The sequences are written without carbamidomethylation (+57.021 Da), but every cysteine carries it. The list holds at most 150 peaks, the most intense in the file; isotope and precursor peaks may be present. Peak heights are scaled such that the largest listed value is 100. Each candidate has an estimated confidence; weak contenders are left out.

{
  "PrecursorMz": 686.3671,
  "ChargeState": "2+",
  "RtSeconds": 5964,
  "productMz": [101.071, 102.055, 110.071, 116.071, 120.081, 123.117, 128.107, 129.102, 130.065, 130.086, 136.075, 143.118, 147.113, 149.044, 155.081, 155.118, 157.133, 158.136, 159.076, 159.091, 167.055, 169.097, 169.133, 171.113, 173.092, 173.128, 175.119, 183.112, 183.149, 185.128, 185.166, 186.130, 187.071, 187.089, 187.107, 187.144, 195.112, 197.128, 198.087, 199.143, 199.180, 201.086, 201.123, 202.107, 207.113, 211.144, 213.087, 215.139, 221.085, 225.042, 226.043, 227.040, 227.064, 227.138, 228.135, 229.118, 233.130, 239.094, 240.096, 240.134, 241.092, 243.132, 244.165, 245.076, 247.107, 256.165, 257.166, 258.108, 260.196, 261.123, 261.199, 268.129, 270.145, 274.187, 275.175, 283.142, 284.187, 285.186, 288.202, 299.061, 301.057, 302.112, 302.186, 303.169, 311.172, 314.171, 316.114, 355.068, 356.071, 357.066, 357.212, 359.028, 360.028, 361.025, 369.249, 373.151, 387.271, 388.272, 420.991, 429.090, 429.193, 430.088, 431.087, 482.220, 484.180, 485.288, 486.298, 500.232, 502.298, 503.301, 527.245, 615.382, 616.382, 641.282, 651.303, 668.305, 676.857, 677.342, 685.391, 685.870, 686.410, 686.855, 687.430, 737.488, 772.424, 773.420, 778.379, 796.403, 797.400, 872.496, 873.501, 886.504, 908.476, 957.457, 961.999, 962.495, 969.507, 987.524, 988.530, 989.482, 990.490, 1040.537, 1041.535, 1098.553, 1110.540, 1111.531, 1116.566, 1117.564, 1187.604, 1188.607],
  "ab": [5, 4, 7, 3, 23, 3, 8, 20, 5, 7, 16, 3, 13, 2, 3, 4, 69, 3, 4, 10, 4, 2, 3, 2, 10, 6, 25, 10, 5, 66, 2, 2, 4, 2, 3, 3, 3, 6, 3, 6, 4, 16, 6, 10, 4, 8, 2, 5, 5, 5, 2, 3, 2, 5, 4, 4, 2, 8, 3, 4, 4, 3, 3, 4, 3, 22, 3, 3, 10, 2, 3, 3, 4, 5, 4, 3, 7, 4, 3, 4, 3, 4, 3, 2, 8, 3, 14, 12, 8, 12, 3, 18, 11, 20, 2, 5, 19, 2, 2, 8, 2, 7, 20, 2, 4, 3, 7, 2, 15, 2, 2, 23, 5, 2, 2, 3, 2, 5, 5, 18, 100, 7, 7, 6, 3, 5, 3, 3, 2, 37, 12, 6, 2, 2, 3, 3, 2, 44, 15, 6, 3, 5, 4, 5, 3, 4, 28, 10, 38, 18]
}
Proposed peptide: ALAEDWALDLVR (0.99)
PTMs: none
Molecular formula: C62H98N16O19
Precursor mass error: +0.2 ppm
Matched intensity: 44%
Backbone bonds with an ion: 9 of 11
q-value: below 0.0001
From protein: Adenylyltransferase and sulfurtransferase MOCS3 (Mocs3, A2BDX3)
Species: Mus musculus
Neutral mass: 1370.720 Da
Order not fixed by the main ion series: A1-L2, W6-A7
Marked peaks: 157.133 (a2); 185.128 (b2); 987.524 (y8); 1187.604 (y10); 872.496 (y7); 1116.566 (y9); 175.119 (y1); 615.382 (y5); 256.165 (b3); 387.271 (y3); 1188.607 (y10 13C); 201.086 (AE internal); 988.530 (y8 13C); 502.298 (y4); 316.114 (AED internal); 873.501 (y7 13C); 173.092 (AE-CO internal); 159.091 (W immonium); 1117.564 (y9 13C); 201.123 (LD-CO internal); 616.382 (y5 13C); 274.187 (y2); 373.151 (DWA internal); 1098.553 (b10); 102.055 (E immonium); 245.076 (ED internal); 302.112 (DW internal); 229.118 (LD internal); 158.136 (a2 13C); 314.171 (LAE internal); 257.166 (b3 13C); 668.305 (b6-H2O); 186.130 (b2 13C); 503.301 (y4 13C); 969.507 (y8-H2O); 227.064 (ED-H2O internal); 388.272 (y3 13C); 482.220 (b5-H2O); 500.232 (b5)

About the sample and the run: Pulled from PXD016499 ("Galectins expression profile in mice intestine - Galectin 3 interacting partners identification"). The sample was obtained from Mus musculus. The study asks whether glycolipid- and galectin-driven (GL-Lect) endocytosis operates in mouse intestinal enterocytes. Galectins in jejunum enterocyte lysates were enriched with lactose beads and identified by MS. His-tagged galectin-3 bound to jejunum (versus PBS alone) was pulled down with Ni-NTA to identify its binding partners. Enzyme: trypsin. Peptide fragmentation: HCD.